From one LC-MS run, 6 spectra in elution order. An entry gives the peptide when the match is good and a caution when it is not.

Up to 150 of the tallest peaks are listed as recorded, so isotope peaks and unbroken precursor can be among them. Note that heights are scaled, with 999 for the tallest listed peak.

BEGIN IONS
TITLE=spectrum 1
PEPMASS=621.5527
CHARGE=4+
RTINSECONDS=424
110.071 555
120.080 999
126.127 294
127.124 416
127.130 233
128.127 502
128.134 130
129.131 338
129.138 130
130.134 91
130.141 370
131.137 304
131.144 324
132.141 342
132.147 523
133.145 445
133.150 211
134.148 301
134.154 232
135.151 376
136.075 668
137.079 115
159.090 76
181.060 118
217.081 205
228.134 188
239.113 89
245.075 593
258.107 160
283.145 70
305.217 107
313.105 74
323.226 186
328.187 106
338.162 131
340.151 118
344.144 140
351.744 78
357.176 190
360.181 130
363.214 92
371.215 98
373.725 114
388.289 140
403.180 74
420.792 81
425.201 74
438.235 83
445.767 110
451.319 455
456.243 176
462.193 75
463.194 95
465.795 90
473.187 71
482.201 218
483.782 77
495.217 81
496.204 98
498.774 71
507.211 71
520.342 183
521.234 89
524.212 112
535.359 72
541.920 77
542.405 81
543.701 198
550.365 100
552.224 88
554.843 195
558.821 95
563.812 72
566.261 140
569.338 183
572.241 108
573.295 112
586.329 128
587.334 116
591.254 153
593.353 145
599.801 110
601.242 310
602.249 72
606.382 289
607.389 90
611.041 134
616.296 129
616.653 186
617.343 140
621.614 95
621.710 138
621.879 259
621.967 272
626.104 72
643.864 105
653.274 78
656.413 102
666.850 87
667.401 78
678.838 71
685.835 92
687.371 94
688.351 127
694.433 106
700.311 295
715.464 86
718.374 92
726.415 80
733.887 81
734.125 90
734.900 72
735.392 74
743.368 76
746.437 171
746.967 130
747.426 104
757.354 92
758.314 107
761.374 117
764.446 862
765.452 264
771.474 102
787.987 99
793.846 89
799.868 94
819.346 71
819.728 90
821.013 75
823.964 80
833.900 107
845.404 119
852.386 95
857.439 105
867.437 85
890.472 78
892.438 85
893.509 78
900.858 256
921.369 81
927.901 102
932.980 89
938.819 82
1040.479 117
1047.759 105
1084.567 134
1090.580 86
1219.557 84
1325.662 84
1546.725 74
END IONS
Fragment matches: 451.319: y1 | 667.401: y3 | 764.446: y4 | 573.295: y7++ | 761.374: y11++ | 892.438: y13++ | 245.075: b2 | 344.144: b3 | 601.242: b5 | 700.311: b6 | 520.342: y2-H2O | 746.437: y4-H2O | 747.426: y4-NH3 | 373.725: y4-H2O++ | 438.235: y5-H2O++ | 599.801: y8-H2O++ | 678.838: y10-H2O++ | 833.900: y12-H2O++ | 932.980: y14-H2O++ | 217.081: a2 | 228.134: int VQ | 258.107: int QE | 328.187: int EVV | 357.176: int EVQ | 456.243: int VQEV | 110.071: imm. H | 120.080: imm. F | 136.075: imm. Y | 126.127: tag reporter | 127.124: tag reporter | 127.130: tag reporter | 128.127: tag reporter | 128.134: tag reporter | 129.131: tag reporter | 129.138: tag reporter | 130.134: tag reporter | 130.141: tag reporter | 131.137: tag reporter | 131.144: tag reporter | 132.141: tag reporter | 132.147: tag reporter | 133.145: tag reporter | 133.150: tag reporter | 134.148: tag reporter | 134.154: tag reporter | 135.151: tag reporter | 137.079: imm. Y isotope | 602.249: b5 isotope | 765.452: y4 isotope
Potential peptides: {"DEVQEVVYFSAADHEPESK[TMTpro]": "99%"}

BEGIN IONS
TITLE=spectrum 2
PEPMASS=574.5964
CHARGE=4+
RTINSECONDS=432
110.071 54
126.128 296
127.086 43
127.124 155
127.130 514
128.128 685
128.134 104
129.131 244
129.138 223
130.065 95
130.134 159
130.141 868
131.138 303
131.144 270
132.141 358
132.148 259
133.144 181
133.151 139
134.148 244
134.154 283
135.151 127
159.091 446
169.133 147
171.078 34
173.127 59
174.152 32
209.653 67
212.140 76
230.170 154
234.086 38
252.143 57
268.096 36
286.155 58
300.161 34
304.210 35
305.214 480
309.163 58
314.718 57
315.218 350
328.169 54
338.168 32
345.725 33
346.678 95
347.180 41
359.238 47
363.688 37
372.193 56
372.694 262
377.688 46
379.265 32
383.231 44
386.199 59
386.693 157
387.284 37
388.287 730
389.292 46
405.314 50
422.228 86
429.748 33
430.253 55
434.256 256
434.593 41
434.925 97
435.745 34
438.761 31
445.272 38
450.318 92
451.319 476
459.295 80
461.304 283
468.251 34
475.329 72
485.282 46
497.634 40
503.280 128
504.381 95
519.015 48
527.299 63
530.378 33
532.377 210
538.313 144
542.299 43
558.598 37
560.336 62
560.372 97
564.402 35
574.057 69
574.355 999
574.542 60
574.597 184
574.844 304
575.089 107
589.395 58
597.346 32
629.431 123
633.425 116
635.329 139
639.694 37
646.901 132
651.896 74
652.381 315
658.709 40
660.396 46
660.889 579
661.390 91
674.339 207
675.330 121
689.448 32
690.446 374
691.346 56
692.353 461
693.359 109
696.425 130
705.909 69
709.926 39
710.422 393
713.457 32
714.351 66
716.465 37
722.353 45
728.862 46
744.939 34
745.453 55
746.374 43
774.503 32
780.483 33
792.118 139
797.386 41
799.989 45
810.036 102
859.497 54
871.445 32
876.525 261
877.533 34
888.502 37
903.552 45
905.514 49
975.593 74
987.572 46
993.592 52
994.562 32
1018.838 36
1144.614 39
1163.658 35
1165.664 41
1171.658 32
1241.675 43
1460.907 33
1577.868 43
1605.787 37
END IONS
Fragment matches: 451.319: y1 | 564.402: y2 | 633.425: y3 | 690.446: y4 | 345.725: y4++ | 876.525: y5 | 975.593: y6 | 434.256: b1 | 635.329: b3 | 692.353: b4 | 660.889: b7++ | 710.422: b8++ | 859.497: y5-NH3 | 430.253: y5-NH3++ | 503.280: b2-H2O | 674.339: b4-H2O | 675.330: b4-NH3 | 871.445: b6-NH3 | 652.381: b7-NH3++ | 574.597: precursor++++ | 629.431: int PVK[TMTpro] | 159.091: imm. W | 305.214: whole tag | 126.128: tag reporter | 127.124: tag reporter | 127.130: tag reporter | 128.128: tag reporter | 128.134: tag reporter | 129.131: tag reporter | 129.138: tag reporter | 130.134: tag reporter | 130.141: tag reporter | 131.138: tag reporter | 131.144: tag reporter | 132.141: tag reporter | 132.148: tag reporter | 133.144: tag reporter | 133.151: tag reporter | 134.148: tag reporter | 134.154: tag reporter | 135.151: tag reporter | 574.844: precursor++++ isotope | 575.089: precursor++++ 2nd isotope | 661.390: b7++ isotope | 693.359: b4 isotope | 877.533: y5 isotope
Potential peptides: {"[TMTpro]-ESNGPVK[TMTpro]VWGS[Dehydrated]IK[TMTpro]": "90%"}

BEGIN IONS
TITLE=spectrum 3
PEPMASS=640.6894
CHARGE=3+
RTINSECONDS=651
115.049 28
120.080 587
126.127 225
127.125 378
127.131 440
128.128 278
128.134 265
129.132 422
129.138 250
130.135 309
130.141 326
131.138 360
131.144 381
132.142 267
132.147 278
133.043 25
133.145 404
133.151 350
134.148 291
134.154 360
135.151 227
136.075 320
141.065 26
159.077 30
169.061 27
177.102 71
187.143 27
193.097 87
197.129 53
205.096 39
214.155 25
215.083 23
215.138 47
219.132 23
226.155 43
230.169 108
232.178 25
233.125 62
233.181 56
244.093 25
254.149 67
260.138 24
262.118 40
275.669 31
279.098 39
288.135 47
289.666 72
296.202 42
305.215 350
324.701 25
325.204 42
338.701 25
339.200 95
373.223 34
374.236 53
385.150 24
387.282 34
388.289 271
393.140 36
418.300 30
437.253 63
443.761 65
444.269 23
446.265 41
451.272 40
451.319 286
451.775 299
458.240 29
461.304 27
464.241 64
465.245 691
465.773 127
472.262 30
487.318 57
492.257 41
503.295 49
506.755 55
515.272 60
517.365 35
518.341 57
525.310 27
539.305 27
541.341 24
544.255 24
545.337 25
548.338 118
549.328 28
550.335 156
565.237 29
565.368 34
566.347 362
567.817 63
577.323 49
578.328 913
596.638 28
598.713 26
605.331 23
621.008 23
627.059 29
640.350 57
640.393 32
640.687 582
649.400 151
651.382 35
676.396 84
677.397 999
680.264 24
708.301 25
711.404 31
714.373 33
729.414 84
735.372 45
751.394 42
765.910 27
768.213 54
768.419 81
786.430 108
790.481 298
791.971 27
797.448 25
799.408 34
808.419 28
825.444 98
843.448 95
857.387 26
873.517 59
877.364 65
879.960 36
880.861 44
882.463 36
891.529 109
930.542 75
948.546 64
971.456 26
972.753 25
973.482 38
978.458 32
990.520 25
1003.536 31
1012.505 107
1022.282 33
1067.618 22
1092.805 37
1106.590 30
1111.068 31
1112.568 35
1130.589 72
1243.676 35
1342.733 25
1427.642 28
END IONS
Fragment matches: no assignments
Potential peptides: unidentified

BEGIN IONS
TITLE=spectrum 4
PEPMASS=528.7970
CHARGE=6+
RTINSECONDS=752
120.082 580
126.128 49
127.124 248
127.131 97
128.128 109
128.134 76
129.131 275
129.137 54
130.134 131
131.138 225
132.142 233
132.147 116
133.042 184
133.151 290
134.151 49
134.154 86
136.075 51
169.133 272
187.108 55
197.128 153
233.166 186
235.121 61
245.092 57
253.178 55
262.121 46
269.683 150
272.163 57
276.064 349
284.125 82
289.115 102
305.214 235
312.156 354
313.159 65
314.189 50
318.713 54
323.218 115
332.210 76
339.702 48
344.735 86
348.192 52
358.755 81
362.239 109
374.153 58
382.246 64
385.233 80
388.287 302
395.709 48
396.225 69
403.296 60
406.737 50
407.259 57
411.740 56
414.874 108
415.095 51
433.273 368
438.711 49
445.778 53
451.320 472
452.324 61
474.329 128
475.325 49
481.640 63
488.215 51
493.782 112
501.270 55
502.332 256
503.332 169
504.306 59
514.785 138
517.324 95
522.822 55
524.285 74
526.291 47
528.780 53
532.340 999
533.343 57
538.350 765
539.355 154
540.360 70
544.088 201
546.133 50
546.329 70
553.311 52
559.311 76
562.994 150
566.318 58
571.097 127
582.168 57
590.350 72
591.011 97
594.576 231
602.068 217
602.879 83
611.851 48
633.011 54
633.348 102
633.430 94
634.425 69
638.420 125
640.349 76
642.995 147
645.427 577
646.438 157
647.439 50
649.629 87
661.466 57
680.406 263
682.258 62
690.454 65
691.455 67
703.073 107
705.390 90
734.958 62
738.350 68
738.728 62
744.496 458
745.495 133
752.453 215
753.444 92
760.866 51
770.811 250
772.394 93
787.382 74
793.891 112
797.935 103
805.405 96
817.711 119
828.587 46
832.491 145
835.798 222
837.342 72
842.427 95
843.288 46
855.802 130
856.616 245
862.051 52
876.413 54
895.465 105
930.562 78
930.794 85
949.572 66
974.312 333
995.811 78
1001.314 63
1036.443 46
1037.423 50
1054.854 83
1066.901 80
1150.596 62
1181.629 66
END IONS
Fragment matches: 451.320: y1 | 538.350: y2 | 269.683: y2++ | 752.453: y4 | 362.239: b1 | 433.273: b2 | 532.340: b3 | 645.427: b4 | 744.496: b5 | 1150.596: b8 | 930.562: y6-H2O | 289.115: int SSN | 312.156: int PVD | 348.192: int FLS | 488.215: int LVC[Carbamidomethyl]D | 633.430: int LSK[TMTpro] | 120.082: imm. F | 133.042: imm. C(cam) | 305.214: whole tag | 126.128: tag reporter | 127.124: tag reporter | 127.131: tag reporter | 128.128: tag reporter | 128.134: tag reporter | 129.131: tag reporter | 129.137: tag reporter | 130.134: tag reporter | 131.138: tag reporter | 132.142: tag reporter | 132.147: tag reporter | 133.151: tag reporter | 134.151: tag reporter | 134.154: tag reporter | 313.159: int PVD isotope | 452.324: y1 isotope | 533.343: b3 isotope | 539.355: y2 isotope | 540.360: y2 2nd isotope | 745.495: b5 isotope
Potential peptides: {"[TMTpro]-GAVLVC[Carbamidomethyl]DMSSNFLSK[TMTpro]PVDVSK[TMTpro] selected as M+2": "85%"}

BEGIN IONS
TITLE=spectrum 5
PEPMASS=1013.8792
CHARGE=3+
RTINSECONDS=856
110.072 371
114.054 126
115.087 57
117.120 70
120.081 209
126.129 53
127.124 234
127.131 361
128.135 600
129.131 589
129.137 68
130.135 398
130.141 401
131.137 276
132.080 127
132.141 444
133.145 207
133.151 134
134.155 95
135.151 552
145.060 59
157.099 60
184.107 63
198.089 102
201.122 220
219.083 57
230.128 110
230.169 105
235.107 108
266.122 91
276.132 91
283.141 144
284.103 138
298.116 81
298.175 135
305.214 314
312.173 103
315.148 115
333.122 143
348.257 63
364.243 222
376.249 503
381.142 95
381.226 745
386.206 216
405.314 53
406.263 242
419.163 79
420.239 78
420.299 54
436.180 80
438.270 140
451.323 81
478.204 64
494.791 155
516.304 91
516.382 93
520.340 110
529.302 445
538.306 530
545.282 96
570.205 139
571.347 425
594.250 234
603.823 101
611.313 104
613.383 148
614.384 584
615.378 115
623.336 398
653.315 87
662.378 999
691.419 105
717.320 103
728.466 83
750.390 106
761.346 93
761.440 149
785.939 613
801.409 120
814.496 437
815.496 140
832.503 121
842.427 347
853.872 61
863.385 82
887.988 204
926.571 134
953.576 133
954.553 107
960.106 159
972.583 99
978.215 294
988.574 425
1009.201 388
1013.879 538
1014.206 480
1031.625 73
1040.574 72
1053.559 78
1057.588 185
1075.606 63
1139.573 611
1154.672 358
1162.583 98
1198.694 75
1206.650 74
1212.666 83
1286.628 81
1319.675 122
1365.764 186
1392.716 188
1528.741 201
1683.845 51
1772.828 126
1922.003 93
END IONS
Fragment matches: 451.323: y1 | 614.384: y2 | 364.243: y3++ | 814.496: y4 | 1198.694: y7 | 376.249: b1 | 662.378: b4 | 761.440: b5 | 988.574: b7 | 1075.606: b8 | 1206.650: b9 | 1392.716: b10 | 1683.845: b12 | 1212.666: b18++ | 953.576: y5-NH3 | 516.304: b3-H2O | 1057.588: b8-H2O | 348.257: a1 | 333.122: int NSM | 386.206: int ASQV | 305.214: whole tag | 126.129: tag reporter | 127.124: tag reporter | 127.131: tag reporter | 128.135: tag reporter | 129.131: tag reporter | 129.137: tag reporter | 130.135: tag reporter | 130.141: tag reporter | 131.137: tag reporter | 132.141: tag reporter | 133.145: tag reporter | 133.151: tag reporter | 134.155: tag reporter | 135.151: tag reporter | 815.496: y4 isotope
Potential peptides: {"[TMTpro]-AASQVLNSMWQYRDLRSLYK[TMTpro] selected as M+2": "45%", "[TMTpro]-AASQVLNSMWQ[Deamidated]YRDLRSLYK[TMTpro] selected as M+1": "45%"}
Deamidation and a 13C precursor both add about 1 Da.

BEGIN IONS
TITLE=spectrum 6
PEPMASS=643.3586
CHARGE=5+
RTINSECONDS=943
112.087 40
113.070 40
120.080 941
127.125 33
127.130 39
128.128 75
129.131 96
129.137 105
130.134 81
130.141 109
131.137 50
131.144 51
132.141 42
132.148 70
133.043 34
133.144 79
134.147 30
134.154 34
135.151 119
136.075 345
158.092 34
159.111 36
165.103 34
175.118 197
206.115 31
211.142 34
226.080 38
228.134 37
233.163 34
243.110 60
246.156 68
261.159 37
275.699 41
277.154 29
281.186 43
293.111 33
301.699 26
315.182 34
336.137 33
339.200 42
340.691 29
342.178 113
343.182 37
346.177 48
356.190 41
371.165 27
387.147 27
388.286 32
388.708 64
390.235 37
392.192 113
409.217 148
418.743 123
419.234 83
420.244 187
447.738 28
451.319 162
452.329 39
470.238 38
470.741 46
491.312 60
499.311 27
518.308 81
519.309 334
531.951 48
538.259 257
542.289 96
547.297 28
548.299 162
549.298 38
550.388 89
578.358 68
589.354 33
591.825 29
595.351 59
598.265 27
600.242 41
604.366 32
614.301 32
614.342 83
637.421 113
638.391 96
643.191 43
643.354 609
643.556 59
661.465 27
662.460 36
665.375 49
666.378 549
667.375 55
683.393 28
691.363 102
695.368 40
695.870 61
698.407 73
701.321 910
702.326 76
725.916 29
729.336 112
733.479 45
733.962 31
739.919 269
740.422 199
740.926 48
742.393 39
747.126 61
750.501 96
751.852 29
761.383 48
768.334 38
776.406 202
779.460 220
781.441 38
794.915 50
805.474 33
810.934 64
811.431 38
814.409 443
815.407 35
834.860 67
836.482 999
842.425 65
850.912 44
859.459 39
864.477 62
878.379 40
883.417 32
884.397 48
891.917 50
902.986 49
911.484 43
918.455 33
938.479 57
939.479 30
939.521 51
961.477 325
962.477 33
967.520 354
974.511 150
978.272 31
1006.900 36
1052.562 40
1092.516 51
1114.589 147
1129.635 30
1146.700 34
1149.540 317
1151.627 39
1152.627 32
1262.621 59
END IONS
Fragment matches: 451.319: y1 | 550.388: y2 | 275.699: y2++ | 637.421: y3 | 750.501: y4 | 739.919: y10++ | 420.244: b1 | 548.299: b2 | 776.406: b4 | 1052.562: b6 | 1151.627: b7 | 733.479: y4-NH3 | 342.178: int QNV | 356.190: int VQQ | 371.165: int QQN | 470.238: int VQQN | 729.336: int PPFC[Carbamidomethyl]NL | 120.080: imm. F | 133.043: imm. C(cam) | 136.075: imm. Y | 127.125: tag reporter | 127.130: tag reporter | 128.128: tag reporter | 129.131: tag reporter | 129.137: tag reporter | 130.134: tag reporter | 130.141: tag reporter | 131.137: tag reporter | 131.144: tag reporter | 132.141: tag reporter | 132.148: tag reporter | 133.144: tag reporter | 134.147: tag reporter | 134.154: tag reporter | 135.151: tag reporter | 343.182: int QNV isotope | 549.298: b2 isotope | 740.422: y10++ isotope | 740.926: y10++ 2nd isotope | 1152.627: b7 isotope
Potential peptides: {"[TMTpro]-DQVEYLVQQNVIPPFC[Carbamidomethyl]NLLSVK[TMTpro] selected as M+1": "90%"}

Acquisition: The analysed material came from Homo sapiens. The protein sample was treated with trypsin for digestion. The fragmentation method was HCD, and the measurements were made on Orbitrap Astral.